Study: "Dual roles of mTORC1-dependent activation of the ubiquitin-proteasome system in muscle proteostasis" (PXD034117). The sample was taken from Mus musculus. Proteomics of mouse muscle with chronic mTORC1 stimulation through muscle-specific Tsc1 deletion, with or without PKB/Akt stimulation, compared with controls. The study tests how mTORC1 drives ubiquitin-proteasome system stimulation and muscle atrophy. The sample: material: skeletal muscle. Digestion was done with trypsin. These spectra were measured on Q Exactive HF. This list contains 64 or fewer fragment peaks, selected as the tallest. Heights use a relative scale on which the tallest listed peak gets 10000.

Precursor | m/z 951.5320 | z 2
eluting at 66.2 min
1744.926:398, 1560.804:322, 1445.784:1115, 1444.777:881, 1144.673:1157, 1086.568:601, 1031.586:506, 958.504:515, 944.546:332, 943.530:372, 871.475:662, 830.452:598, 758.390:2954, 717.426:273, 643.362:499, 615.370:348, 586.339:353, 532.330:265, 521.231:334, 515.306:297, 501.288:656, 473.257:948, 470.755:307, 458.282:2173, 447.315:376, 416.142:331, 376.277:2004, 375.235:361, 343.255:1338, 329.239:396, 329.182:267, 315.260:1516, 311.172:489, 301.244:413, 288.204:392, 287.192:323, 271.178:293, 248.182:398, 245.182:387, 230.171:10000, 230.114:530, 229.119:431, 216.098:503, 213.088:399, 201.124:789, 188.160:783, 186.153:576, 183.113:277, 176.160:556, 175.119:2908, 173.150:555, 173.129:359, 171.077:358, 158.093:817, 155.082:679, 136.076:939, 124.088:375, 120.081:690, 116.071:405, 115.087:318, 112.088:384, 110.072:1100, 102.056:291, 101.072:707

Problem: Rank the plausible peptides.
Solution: [+229.1629]-IDGQDISQVTQISLR (almost certain, 99%)

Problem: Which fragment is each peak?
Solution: 101.072: immonium Q, 112.088: immonium R-NH3, 158.093: y1-NH3, 175.119: y1, 230.171: intact tag, 271.178: y2-NH3, 288.204: y2, 311.172: int ISQ-H2O, 315.260: a1, 329.182: int ISQ, 343.255: b1, 375.235: y3, 416.142: int DGQD, 458.282: b2, 515.306: b3, 615.370: a4, 643.362: b4, 717.426: y6, 758.390: b5, 871.475: b6, 944.546: y8, 958.504: b7, 1031.586: y9, 1086.568: b8, 1144.673: y10, 1444.777: y13, 1445.784: y13+i